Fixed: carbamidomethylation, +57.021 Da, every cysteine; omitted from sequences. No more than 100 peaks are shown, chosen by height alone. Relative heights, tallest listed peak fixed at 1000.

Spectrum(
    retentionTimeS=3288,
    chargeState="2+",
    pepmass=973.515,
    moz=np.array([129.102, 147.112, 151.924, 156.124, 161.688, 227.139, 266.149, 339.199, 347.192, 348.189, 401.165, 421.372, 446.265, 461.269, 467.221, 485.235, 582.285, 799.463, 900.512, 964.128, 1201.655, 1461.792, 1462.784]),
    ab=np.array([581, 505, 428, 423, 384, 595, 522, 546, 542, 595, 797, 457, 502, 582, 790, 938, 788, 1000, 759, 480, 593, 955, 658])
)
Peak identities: y1-H2O 129.102; y1 147.112; b2 227.139; b3-H2O 266.149; int. PQI 339.199; y3 348.189; y4 461.269; b5-H2O 467.221; b5 485.235; b6 582.285; y7 799.463; y8 900.512; y13 1461.792; y13 13C 1462.784
First choice: (+26.02)-LSGSNPYTTVTPQIINSK
Match confidence: very likely
Mods: an acetaldehyde adduct on the N-terminus | Theoretical neutral mass: 1945.0157 Da | Explained intensity: 68% | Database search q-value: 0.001 | Protein's organism: Homo sapiens | Order taken from the database: L1-S2, G3-N5, Y7-V10, P12-I14, N16-S17

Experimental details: In terms of species, the sample is from Homo sapiens. Sample details: run type: fraction series; material: kidney cortex biopsy, pooled; fraction: gel slice 08. The protein sample was treated with trypsin for digestion. Note that the instrument was Q Exactive HF.